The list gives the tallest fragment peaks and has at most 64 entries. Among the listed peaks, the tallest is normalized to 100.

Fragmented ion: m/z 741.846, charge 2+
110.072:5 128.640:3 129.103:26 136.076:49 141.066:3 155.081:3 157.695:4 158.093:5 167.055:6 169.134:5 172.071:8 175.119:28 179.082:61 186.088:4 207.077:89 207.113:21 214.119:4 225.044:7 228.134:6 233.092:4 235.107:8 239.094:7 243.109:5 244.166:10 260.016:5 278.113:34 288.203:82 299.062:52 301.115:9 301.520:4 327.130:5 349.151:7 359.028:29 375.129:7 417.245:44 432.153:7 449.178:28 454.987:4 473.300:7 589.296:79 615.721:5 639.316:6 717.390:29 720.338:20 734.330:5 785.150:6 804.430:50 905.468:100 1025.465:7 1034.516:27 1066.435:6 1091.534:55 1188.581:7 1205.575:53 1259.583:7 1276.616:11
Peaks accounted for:
  175.119 y1 +R
  288.203 y2 +L
  417.245 y3 +E
  589.296 y5 +GD
  717.390 y6 +K
  804.430 y7 +S
  905.468 y8 +T
  1034.516 y9 +E
  1091.534 y10 +G
  1205.575 y11 +N
  1276.616 y12 +A
  207.077 b1 +(carb)-Y
  278.113 b2 +A
  449.178 b4 +NG
  1066.435 b10
  158.093 y1-17
  1259.583 y12-17
  375.129 b3-17
  432.153 b4-17
  179.082 a1
  172.071 internal NG
  186.088 internal AN
  243.109 internal ANG
  301.115 internal NGE
  136.076 Y immonium
Top candidate: (carb)-YANGETSKGDELR [99%]
Molecular formula: C60H95N19O25 | Species: Homo sapiens | Precursor neutral mass: 1481.677 Da

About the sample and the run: Material from Homo sapiens was analysed. Recorded for this sample: strain: HEK293T; material: cells; method: Q Exactive, data-dependent MS/MS. The proteins were cleaved with trypsin. The experiment used HCD for fragmentation.